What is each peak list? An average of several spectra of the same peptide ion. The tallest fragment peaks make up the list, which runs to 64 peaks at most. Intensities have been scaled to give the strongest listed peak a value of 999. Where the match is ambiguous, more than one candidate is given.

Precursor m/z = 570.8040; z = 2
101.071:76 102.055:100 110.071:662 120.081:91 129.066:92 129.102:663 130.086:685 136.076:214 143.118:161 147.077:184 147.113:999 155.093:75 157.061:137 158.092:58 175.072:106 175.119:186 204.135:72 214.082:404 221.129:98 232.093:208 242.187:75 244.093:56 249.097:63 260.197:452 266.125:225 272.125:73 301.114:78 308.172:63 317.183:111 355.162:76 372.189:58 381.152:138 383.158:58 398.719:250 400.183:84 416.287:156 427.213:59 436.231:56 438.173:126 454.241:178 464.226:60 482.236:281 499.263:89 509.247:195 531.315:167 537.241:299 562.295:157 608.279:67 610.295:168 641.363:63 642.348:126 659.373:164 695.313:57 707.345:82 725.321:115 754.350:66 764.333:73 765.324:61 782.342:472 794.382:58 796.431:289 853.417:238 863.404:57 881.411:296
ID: SSGIHQDGVLK, probability 99%
Molecular formula: C48H81N15O17
Intensity explained: 79%
From protein: 2-isopropylmalate synthase (leuA, P09151)
Position in protein: 296-306
Protein's organism: Escherichia coli
Labelled peaks: 147.113 -> y1, 260.197 -> y2, 416.287 -> y4, 531.315 -> y5, 659.373 -> y6, 796.431 -> y7, 398.719 -> y7++, 175.072 -> b2, 232.093 -> b3, 482.236 -> b5, 610.295 -> b6, 725.321 -> b7, 782.342 -> b8, 881.411 -> b9, 129.102 -> y1-H2O, 130.086 -> y1-NH3, 242.187 -> y2-H2O, 641.363 -> y6-H2O, 642.348 -> y6-NH3, 157.061 -> b2-H2O, 214.082 -> b3-H2O, 464.226 -> b5-H2O, 764.333 -> b8-H2O, 765.324 -> b8-NH3, 383.158 -> b8-NH3++, 863.404 -> b9-H2O, 147.077 -> a2, 454.241 -> a5, 754.350 -> a8, 853.417 -> a9, 562.295 -> precursor-NH3++, 244.093 -> internal QD, 266.125 -> internal HQ, 272.125 -> internal DGV, 301.114 -> internal QDG, 308.172 -> internal GIH, 381.152 -> internal HQD, 400.183 -> internal QDGV, 436.231 -> internal GIHQ, 438.173 -> internal HQDG, 101.071 -> immonium Q, 110.071 -> immonium H

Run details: Sampled organism(s): Escherichia coli. Fragmentation by HCD.